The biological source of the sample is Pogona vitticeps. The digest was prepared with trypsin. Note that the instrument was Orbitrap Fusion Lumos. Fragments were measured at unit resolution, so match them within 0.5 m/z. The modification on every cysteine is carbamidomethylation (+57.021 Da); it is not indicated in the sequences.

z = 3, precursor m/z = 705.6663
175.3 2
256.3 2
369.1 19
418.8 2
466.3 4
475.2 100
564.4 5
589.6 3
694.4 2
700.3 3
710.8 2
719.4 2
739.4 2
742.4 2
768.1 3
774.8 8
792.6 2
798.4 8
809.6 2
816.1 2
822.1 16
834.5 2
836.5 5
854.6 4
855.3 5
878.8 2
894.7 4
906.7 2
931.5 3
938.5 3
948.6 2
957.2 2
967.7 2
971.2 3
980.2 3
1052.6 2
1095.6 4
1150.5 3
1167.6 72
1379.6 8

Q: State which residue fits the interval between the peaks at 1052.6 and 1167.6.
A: For a gap of 115.0, the match is aspartate (D), with residue mass 115.0.

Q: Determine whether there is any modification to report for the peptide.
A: Negative.

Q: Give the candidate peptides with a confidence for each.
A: YFDRINENDPDYIRER (99%)

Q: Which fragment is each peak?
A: 175.3: y1, 369.1: y5^2, 475.2: y7^2, 589.6: y9^2, 834.5: y6-NH3, 836.5: y13-H2O^2, 931.5: y7-NH3, 938.5: b7, 948.6: y7, 971.2: b15^2, 1052.6: b8, 1150.5: b9-NH3, 1167.6: b9, 1379.6: b11

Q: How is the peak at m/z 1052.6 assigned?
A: At m/z 1052.6 the ion is b8, which denotes the first 8 residues (YFDRINEN), charge 1+.